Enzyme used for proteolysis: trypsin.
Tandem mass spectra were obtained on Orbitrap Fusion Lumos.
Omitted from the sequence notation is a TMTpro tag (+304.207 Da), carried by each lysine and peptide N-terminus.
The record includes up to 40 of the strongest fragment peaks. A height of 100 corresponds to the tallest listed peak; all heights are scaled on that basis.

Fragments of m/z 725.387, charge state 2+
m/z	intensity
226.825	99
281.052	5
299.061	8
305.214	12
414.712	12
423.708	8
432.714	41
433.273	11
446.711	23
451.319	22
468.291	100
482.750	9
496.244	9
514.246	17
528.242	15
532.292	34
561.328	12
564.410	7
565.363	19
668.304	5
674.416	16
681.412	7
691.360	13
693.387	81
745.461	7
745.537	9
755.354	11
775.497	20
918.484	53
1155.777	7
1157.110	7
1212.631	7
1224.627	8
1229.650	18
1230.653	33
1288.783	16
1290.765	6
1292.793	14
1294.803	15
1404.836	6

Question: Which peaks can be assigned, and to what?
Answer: 532.292 (y4); 433.273 (b1 +Q); 561.328 (b2 +Q); 674.416 (b3 +I); 918.484 (b5 +ED); 468.291 (y4-CH4SO); 693.387 (p-CH4SO++); 305.214 (tag ion)

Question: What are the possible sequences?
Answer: QQIEDPIM(+15.99)R (probable)

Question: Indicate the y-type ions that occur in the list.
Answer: y4.

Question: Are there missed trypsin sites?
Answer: No site was missed.

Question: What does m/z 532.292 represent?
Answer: The identity of the m/z 532.292 peak is y4: the last 4 residues (PIMR), charge 1+.